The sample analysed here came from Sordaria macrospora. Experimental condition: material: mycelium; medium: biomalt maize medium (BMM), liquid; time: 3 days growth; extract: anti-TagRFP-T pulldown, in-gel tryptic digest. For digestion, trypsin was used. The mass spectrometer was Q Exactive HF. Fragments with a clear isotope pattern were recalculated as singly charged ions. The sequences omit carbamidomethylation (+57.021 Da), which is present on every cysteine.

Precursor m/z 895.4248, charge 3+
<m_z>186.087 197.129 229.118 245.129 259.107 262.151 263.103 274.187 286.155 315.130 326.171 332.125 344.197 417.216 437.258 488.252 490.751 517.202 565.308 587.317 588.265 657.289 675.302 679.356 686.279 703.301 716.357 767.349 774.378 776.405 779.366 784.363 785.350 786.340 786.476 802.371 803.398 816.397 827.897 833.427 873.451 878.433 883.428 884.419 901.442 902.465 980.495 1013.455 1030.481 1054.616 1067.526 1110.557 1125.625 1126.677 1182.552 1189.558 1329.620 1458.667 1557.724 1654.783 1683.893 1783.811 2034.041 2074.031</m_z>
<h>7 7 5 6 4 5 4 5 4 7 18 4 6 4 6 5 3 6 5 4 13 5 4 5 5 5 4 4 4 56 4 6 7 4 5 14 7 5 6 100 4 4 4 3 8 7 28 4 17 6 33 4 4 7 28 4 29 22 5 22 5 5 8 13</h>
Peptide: NAESGPFVVEPVEFDSFGPNQYVR
Match confidence: 99%
Modifications: none; Elemental formula: C122H174N30O39; Taxon: Sordaria macrospora; Observed mass: 2683.253 Da
Matched peaks: 186.087 = b2; 197.129 = internal PV; 229.118 = internal VE; 245.129 = internal PF; 263.103 = internal FD; 274.187 = y2; 315.130 = b3; 326.171 = internal VEP; 344.197 = internal PFV; 417.216 = y7^2; 490.751 = y8^2; 565.308 = y4; 588.265 = internal PVEFD; 675.302 = internal PVEFDS; 679.356 = y5; 686.279 = b7-NH3; 703.301 = b7; 774.378 = a8; 776.405 = y6; 779.366 = y13^2; 784.363 = b8-H2O; 785.350 = b8-NH3; 802.371 = b8; 816.397 = y7-NH3; 827.897 = y14^2; 833.427 = y7; 873.451 = a9; 883.428 = b9-H2O; 884.419 = b9-NH3; 901.442 = b9; 980.495 = y8; 1013.455 = b10-NH3; 1030.481 = b10; 1067.526 = y9; 1182.552 = y10; 1329.620 = y11; 1458.667 = y12; 1557.724 = y13; 1654.783 = y14; 1783.811 = y15